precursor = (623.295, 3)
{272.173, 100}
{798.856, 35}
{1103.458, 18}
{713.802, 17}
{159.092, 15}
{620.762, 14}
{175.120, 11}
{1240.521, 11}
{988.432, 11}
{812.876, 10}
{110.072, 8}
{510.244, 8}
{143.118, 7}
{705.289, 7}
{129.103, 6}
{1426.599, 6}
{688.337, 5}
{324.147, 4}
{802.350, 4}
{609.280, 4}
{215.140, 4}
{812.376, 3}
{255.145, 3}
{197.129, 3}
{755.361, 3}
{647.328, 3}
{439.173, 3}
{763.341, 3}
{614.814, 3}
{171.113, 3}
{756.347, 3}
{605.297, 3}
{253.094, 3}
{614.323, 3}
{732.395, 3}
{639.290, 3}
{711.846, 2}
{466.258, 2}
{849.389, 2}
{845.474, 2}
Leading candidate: AVWHDWYEHRTDPR
Confidence: 0.90
Molecular formula: C85H114N26O23 | Calculated mass: 1866.8550 Da | Intensity explained: 58% | Order taken from the database: A1-V2, H4-D5, W6-D12
Marked peaks:
{272.173, 100} <y2>
{798.856, 35} <b12++>
{1103.458, 18} <unknown>
{713.802, 17} <unknown>
{159.092, 15} <W immonium>
{620.762, 14} <unknown>
{175.120, 11} <y1>
{1240.521, 11} <unknown>
{988.432, 11} <unknown>
{812.876, 10} <unknown>
{110.072, 8} <H immonium>
{510.244, 8} <HRTD internal>
{143.118, 7} <a2>
{705.289, 7} <unknown>
{129.103, 6} <unknown>
{1426.599, 6} <unknown>
{688.337, 5} <unknown>
{324.147, 4} <WH internal>
{802.350, 4} <unknown>
{609.280, 4} <b5>
{215.140, 4} <unknown>
{812.376, 3} <unknown>
{255.145, 3} <y2-NH3>
{197.129, 3} <unknown>
{755.361, 3} <unknown>
{647.328, 3} <unknown>
{439.173, 3} <WHD internal>
{763.341, 3} <unknown>
{614.814, 3} <unknown>
{171.113, 3} <b2>
{756.347, 3} <y11++>
{605.297, 3} <unknown>
{253.094, 3} <HD internal>
{614.323, 3} <unknown>
{732.395, 3} <unknown>
{639.290, 3} <unknown>
{711.846, 2} <unknown>
{466.258, 2} <unknown>
{849.389, 2} <y12++>
{845.474, 2} <unknown>

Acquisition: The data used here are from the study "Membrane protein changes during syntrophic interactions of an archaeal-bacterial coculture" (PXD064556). Organisms in this study: Nitratidesulfovibrio vulgaris str. Hildenborough and Methanococcus maripaludis S2. Experimental condition: material: whole cells; medium: CCMA medium, anaerobic, 37 °C; time: stationary phase. The sample was digested using trypsin. For these measurements the instrument was Orbitrap Exploris 480 and fragmentation was done by HCD.